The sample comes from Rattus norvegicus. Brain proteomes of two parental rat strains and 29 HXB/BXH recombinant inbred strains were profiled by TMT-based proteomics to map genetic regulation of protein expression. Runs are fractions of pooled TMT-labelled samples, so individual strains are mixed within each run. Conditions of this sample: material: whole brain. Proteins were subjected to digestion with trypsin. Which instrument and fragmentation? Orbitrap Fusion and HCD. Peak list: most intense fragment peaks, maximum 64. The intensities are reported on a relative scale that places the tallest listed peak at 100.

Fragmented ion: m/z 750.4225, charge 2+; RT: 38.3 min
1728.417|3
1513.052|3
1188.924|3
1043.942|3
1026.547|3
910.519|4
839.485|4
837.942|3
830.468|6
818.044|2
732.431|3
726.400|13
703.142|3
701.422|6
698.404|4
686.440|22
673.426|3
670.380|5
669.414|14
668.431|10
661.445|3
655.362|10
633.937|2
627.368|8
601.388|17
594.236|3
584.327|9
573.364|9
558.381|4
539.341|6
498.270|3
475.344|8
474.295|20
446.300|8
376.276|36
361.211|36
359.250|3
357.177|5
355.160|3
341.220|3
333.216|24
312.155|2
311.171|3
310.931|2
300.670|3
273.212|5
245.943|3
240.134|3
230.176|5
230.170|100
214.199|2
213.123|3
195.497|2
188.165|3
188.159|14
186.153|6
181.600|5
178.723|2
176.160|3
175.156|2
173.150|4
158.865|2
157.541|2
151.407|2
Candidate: (tmt)-MIVQEMYK(tmt)
Estimated probability: 99%
Molecular formula: C62[13C]8H116N12[15N]2O17S2
Monoisotopic mass: 1498.8293 Da
Matched intensity: 53%
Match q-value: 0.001
From protein: NCK interacting protein with SH3 domain (Nckipsd, D3ZWX4)
Residues: 754-761
Neutral mass: 1498.830 Da
Peak labels:
- tag ion, 230.17
- y1, 376.28
- b1, 361.21
- a1, 333.22
- b2, 474.30
- b3, 573.36
- a2, 446.30
- b4, 701.42
- b5, 830.47
- y2, 539.34
- y3, 670.38
- internal VQE, 357.18
- y6, 1026.55
- y1-NH3, 359.25
- a4, 673.43
- internal IVQ, 341.22